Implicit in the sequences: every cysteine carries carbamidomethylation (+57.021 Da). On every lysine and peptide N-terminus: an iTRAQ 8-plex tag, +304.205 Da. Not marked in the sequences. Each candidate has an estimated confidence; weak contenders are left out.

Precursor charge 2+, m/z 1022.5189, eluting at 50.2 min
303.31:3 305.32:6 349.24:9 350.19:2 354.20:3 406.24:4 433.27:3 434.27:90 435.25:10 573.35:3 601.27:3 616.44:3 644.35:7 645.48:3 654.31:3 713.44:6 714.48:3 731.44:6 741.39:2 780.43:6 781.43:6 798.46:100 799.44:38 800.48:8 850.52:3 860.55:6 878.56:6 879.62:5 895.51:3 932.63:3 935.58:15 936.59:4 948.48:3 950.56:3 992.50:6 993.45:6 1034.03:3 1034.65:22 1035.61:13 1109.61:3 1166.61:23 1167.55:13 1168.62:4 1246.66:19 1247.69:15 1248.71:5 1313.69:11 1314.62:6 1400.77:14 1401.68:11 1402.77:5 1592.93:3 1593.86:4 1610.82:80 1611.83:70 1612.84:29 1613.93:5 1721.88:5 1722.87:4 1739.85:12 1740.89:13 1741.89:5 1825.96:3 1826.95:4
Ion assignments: {"y3+": 349.24, "y3+ isotope": 350.19, "a1+": 406.24, "b1+": 434.27, "b1+ isotope": 435.25, "a3+": 616.44, "b3+": 644.35, "b3+ isotope": 645.48, "y6+": 654.31, "b4-H2O+": 713.44, "b4+": 731.44, "y7+": 741.39, "y8-H2O+": 780.43, "y8+": 798.46, "y8+ isotope": 799.44, "a5+": 850.52, "b5-H2O+": 860.55, "b5+": 878.56, "y9-H2O+": 895.51, "b6+": 935.58, "b6+ isotope": 936.59, "y10-H2O+": 992.50, "y10-NH3+": 993.45, "b7+": 1034.65, "b7+ isotope": 1035.61, "y11+": 1109.61, "y12+": 1166.61, "y12+ isotope": 1167.55, "b9+": 1246.66, "b9+ isotope": 1247.69, "y13+": 1313.69, "y13+ isotope": 1314.62, "y14+": 1400.77, "y14+ isotope": 1401.68, "y16-H2O+": 1592.93, "y16-NH3+": 1593.86, "y16+": 1610.82, "y16+ isotope": 1611.83}
Leading candidate: EPLSFGVPDGSTGFSSR (confidence 0.99)
Mods: only the fixed ones; Molecular formula: C83[13C]7H138N23[15N]O30; Calculated mass: 2043.0216 Da; Error: +0.8 ppm; Share of listed intensity explained: 81%; Backbone bonds with an ion: 10 of 16; Protein match: Receptor-binding cancer antigen expressed on SiSo cells (Ebag9, Q5PQP2); Residues whose order the peaks leave open: P2-L3, P8-D9, T12-F14, S15-R17

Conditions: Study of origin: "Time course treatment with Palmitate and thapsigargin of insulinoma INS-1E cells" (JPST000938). The sample is from Rattus rattus. Recorded for this sample: material: INS-1E insulinoma cells; strain: INS-1E. Protease used: trypsin. Instrument: LTQ Orbitrap Velos (fragmentation by CID). Fragment masses are of low resolution, good to about 0.5 m/z.